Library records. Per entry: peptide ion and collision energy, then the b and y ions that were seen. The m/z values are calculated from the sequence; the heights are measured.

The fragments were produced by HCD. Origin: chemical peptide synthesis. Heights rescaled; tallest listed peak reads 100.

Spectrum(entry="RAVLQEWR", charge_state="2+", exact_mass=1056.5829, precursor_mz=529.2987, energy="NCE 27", mz_values=[697.3992, 361.1983, 175.1190, 883.4785, 901.4890, 568.3566, 440.2980, 830.4519, 731.3835, 618.2994, 327.2139, 228.1455, 490.2408], intensity_values=[100, 81, 46, 32, 30, 15, 11, 9, 8, 6, 5, 4, 2], label=["b_6", "y_2", "y_1", "b_7", "y_7", "b_5", "b_4", "y_6", "y_5", "y_4", "b_3", "b_2", "y_3"])

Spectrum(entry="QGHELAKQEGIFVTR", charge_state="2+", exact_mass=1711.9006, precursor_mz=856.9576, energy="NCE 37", mz_values=[1148.6422, 1077.6051, 949.5101, 1261.7263, 692.4090, 821.4516, 175.1190, 323.1462, 1390.7689, 764.4050, 452.1888, 522.3035, 565.2729, 276.1666, 636.3100, 375.2350, 792.9283, 635.3875], intensity_values=[100, 81, 73, 69, 52, 44, 43, 31, 31, 28, 25, 21, 16, 15, 11, 8, 7, 4], label=["y_10", "y_9", "y_8", "y_11", "y_6", "y_7", "y_1", "b_3", "y_12", "b_7", "b_4", "y_4", "b_5", "y_2", "b_6", "y_3", "y_14²⁺", "y_5"])

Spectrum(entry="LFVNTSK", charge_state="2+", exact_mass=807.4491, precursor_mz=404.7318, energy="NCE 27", mz_values=[548.3038, 695.3723, 449.2354, 261.1598, 335.1925, 234.1448, 147.1128, 348.1898], intensity_values=[100, 69, 21, 19, 11, 9, 3, 2], label=["y_5", "y_6", "y_4", "b_2", "y_3", "y_2", "y_1", "y_6²⁺"])